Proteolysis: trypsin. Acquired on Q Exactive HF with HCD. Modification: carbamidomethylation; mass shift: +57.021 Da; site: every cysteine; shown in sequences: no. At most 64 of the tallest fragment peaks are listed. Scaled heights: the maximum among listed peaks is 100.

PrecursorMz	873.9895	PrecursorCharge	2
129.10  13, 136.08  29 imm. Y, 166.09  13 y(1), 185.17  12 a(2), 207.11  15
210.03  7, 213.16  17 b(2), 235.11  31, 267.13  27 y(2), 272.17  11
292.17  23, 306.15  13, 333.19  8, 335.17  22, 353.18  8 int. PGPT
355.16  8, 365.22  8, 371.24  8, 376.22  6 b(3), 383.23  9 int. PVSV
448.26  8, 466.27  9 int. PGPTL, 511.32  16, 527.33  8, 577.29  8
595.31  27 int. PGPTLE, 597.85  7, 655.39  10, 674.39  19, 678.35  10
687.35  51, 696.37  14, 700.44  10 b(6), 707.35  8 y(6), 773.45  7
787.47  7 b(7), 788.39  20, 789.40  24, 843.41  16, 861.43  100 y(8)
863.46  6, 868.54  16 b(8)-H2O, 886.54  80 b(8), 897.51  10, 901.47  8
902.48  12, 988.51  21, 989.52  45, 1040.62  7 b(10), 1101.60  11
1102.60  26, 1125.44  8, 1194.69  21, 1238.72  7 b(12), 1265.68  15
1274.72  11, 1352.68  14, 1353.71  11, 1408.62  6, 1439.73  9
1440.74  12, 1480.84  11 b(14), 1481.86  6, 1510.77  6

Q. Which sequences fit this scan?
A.
1. IVYKPVSVPGPTLETF, 99%

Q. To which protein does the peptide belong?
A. Collagen alpha-1(XIV) chain (COL14A1, Q05707), residues 861 to 876.